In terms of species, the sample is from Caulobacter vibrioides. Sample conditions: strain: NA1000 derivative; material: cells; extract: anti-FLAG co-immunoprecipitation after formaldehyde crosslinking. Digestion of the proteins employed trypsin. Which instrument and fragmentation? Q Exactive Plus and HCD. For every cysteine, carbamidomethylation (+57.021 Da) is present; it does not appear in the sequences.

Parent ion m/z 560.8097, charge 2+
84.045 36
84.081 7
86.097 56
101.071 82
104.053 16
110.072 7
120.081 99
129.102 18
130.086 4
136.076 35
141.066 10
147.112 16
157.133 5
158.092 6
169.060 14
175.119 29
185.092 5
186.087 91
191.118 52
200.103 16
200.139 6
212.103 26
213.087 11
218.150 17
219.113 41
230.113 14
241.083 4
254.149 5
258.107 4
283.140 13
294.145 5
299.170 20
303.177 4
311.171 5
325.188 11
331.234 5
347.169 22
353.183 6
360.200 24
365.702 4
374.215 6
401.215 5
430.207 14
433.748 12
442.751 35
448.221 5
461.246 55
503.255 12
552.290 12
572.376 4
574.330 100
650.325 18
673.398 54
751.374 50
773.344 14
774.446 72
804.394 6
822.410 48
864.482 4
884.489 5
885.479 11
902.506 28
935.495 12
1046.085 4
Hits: {"FAQTVLTGGAR": 0.99}
Modified residues: none; Intensity explained: 62%; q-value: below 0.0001; Order not fixed by the main ion series: F1-A2, G9-A10
Ions assigned: 84.045 = immonium Q-17; 86.097 = immonium L/I; 101.071 = immonium Q; 120.081 = immonium F; 158.092 = y1-17; 175.119 = y1; 191.118 = a2; 200.103 = int. AQ; 212.103 = int. QT-18; 219.113 = b2; 230.113 = int. QT; 303.177 = y3; 347.169 = b3; 360.200 = y4; 430.207 = b4-18; 442.751 = y9-18^2; 448.221 = b4; 461.246 = y5; 552.290 = precursor-17^2; 574.330 = y6; 673.398 = y7; 774.446 = y8; 884.489 = y9-18; 885.479 = y9-17; 902.506 = y9
Further peaks fit a co-eluting peptide: ANLATFEAQR [z=2] - 186.087 = b2; 299.170 = b3; 374.215 = y3; 503.255 = y4; 650.325 = y5; 751.374 = y6; 822.410 = y7; 935.495 = y8